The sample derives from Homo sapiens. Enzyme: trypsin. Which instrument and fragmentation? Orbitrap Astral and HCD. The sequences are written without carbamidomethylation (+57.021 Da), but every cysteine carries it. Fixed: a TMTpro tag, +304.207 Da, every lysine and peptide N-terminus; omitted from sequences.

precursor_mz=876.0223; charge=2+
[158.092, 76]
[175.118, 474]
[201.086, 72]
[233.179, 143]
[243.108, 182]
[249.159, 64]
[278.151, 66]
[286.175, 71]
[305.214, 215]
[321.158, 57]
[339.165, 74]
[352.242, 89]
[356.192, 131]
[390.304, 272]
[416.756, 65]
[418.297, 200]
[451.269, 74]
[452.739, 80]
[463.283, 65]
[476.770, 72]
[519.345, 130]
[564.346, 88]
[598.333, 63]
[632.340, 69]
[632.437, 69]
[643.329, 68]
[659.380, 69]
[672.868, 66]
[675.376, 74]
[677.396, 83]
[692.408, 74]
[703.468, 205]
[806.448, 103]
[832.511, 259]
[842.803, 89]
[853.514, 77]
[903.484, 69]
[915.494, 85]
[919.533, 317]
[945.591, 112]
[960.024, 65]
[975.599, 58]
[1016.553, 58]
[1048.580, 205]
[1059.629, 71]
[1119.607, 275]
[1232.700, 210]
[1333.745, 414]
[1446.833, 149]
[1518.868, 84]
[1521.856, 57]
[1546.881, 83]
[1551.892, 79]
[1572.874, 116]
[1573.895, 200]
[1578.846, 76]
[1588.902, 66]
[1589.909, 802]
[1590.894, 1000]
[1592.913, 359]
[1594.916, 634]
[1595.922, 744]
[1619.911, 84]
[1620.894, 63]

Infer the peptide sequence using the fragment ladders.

Neutral mass 1750.030 Da (precursor m/z 876.0223, 2+).

y ions in order from the C-terminus, measured from water plus a proton (19.018):
y1 175.118: +156.100 = R
y3 451.269: +276.151 = a gap that could be L/I + Y
y4 564.346: +113.077 = L/I
y5 692.408: +128.062 = Q
y6 806.448: +114.040 = N
y7 919.533: +113.085 = L/I
y8 1048.580: +129.047 = E
y9 1119.607: +71.027 = A
y10 1232.700: +113.093 = L/I
y11 1333.745: +101.045 = T
Subtracting the last y ion from MH+: 417.29 = L/I with the terminal +304.21

With a proton (1.007) as the starting point, the b ladder from the N-terminus reads:
b1 418.297: +417.290 = L/I with the terminal +304.21
b2 519.345: +101.048 = T
b3 632.437: +113.092 = L/I
b4 703.468: +71.031 = A
b5 832.511: +129.043 = E
b6 945.591: +113.080 = L/I
b7 1059.629: +114.038 = N

These singly charged ions give only part of the sequence: LTLAELNQL[276.151]R. Read L as L or I.

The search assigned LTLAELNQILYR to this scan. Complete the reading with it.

LY accounts for the 276.151 gap (calc. 276.147).
Its calculated mass is 1750.031 Da, and the precursor gives 1750.030.

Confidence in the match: secure
Peak labels:
* 158.092 = y1-NH3
* 175.118 = y1
* 286.175 = TLA internal
* 305.214 = cleaved tag
* 321.158 = y2-NH3
* 356.192 = LNQ internal
* 390.304 = a1
* 418.297 = b1
* 451.269 = y3
* 519.345 = b2
* 564.346 = y4
* 632.437 = b3
* 675.376 = y5-NH3
* 692.408 = y5
* 703.468 = b4
* 806.448 = y6
* 832.511 = b5
* 919.533 = y7
* 945.591 = b6
* 1048.580 = y8
* 1059.629 = b7
* 1119.607 = y9
* 1232.700 = y10
* 1333.745 = y11